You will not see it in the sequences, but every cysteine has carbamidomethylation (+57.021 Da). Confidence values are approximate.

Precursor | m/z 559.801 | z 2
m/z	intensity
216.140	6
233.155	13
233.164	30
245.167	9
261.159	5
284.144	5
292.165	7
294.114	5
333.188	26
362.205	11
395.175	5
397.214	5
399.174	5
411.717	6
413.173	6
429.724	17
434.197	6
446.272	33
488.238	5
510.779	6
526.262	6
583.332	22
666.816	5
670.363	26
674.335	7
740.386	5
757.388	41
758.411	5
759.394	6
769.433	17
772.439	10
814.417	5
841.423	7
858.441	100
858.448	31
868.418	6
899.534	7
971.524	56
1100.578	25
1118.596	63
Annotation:
333.188 → y3 +ASR
446.272 → y4 +I
583.332 → y5 +H
292.165 → y5²⁺
670.363 → y6 +S
757.388 → y7 +S
858.441 → y8 +T
429.724 → y8²⁺
971.524 → y9 +L
261.159 → b2 +FL
362.205 → b3 +T
841.423 → y8-NH3
233.164 → a2
1118.596 → precursor
413.173 → TSSH internal
First choice: FLTSSHIASR
Estimated confidence: 99%
Formula: C49H79N15O15
Calculated mass: 1117.5880 Da
Backbone bonds with an ion: 7 of 9
Protein: DUF2336 domain-containing protein (CCNA_02408, A0A0H3CC06)
Position in protein: 346-355
Taxon: Caulobacter vibrioides
Observed mass: 1117.587 Da
Residues whose order the peaks leave open: A8-R10

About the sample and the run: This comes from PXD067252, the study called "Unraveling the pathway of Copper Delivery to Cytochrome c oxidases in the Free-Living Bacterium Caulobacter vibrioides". The sample was obtained from Caulobacter vibrioides NA1000. Sample details: strain: NA1000; material: whole cells. The proteins had been digested by trypsin. Analysis was carried out on timsTOF Pro.